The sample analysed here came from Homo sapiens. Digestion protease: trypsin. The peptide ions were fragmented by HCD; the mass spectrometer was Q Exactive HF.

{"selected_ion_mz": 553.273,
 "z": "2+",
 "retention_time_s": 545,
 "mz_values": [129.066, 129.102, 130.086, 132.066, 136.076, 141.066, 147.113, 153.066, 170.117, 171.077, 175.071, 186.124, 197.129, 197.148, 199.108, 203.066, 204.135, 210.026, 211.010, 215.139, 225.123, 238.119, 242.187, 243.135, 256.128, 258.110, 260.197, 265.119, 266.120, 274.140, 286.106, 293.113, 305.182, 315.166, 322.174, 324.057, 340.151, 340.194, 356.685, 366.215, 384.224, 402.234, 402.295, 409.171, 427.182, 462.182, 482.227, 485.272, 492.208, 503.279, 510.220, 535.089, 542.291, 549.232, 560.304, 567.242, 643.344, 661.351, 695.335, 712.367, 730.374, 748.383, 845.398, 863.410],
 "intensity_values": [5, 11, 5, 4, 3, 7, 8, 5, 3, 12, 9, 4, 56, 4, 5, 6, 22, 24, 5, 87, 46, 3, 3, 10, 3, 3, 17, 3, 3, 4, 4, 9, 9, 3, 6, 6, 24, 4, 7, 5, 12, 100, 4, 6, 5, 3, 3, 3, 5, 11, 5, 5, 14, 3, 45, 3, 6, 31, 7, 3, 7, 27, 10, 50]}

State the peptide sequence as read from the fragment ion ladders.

Neutral precursor mass: 1104.531 Da, from m/z 553.273 at charge 2+.

In the y series, reading runs from the C-terminus and begins at water plus a proton (19.018):
y1 147.113: +128.095 = K
y2 204.135: +57.022 = G
y3 305.182: +101.047 = T
y4 402.234: +97.052 = P
y5 503.279: +101.045 = T
y6 560.304: +57.025 = G
y7 661.351: +101.047 = T
y8 748.383: +87.032 = S
y9 863.410: +115.027 = D
Delta mass, final y ion to intact peptide (MH+): 242.13 = a mass that would fit E + L/I, or K + N

Sequence with mass gaps: [gap 242.13]DSTGTPTGK.

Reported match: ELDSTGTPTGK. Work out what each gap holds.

The gap of 242.13 is EL, calculated 242.127.
The whole peptide comes to 1104.530 Da, against 1104.531 measured.

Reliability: 0.99
Explained peaks: 129.102: y1-18, 130.086: y1-17, 147.113: y1, 175.071: internal-DS-28, 186.124: y2-18, 199.108: internal-TP, 203.066: internal-DS, 204.135: y2, 215.139: a2, 225.123: b2-18, 238.119: internal-GTP-18, 243.135: b2, 256.128: internal-GTP, 305.182: y3, 322.174: y7-18^2, 340.151: b3-18, 384.224: y4-18, 402.234: y4, 427.182: b4-18, 485.272: y5-18, 503.279: y5, 542.291: y6-18, 560.304: y6, 643.344: y7-18, 661.351: y7, 730.374: y8-18, 748.383: y8, 845.398: y9-18, 863.410: y9